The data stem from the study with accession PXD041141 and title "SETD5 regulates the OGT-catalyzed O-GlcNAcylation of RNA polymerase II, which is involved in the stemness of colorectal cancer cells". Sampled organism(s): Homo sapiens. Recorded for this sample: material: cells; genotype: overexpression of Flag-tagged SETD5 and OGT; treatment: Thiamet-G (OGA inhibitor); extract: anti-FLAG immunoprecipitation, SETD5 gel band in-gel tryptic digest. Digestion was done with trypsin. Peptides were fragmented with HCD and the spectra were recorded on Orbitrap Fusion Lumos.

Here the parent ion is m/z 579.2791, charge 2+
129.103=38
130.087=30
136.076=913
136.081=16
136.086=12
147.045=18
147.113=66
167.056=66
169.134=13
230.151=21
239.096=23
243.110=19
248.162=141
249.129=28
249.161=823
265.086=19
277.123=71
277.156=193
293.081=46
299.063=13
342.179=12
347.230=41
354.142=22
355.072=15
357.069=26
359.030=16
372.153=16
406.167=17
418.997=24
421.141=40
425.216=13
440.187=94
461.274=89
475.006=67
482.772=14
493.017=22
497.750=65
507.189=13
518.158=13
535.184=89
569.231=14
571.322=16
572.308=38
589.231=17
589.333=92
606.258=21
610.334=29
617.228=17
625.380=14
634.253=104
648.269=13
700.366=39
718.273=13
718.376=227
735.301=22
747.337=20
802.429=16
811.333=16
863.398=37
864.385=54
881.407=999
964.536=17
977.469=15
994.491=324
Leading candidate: YLM(diox)EQNVTK
Confidence: very likely
Mods: dioxidation on M3
Calculated mass: 1156.5434 Da
Error: +0.2 ppm
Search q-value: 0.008
Source protein: Histone-lysine N-methyltransferase SETD5 (SETD5, Q9C0A6)
Location: 838-846
Measured neutral mass: 1156.544 Da
Residues whose order the peaks leave open: none
Fragment ions: y(1) +K (147.113) | y(2) +T (248.162) | y(3) +V (347.230) | y(4) +N (461.274) | y(5) +Q (589.333) | y(6) +E (718.376) | y(7) +M(diox) (881.407) | y(8) +L (994.491) | y(8)^2 (497.750) | b(2) +YL (277.156) | b(3) +M(diox) (440.187) | b(4) +E (569.231) | b(6) +QN (811.333) | y(1)-H2O (129.103) | y(1)-NH3 (130.087) | y(2)-H2O (230.151) | y(5)-H2O (571.322) | y(5)-NH3 (572.308) | y(6)-H2O (700.366) | y(7)-H2O (863.398) | y(7)-NH3 (864.385) | y(8)-NH3 (977.469) | a(2) (249.161) | int QN (243.110) | int LM(diox)-CO (249.129) | int M(diox)E-CO (265.086) | int LM(diox) (277.123) | int M(diox)E (293.081) | int QNV (342.179) | int EQN-H2O (354.142) | int EQN (372.153) | int LM(diox)E (406.167) | int M(diox)EQ (421.141) | int M(diox)EQN (535.184) | imm. Y (136.076)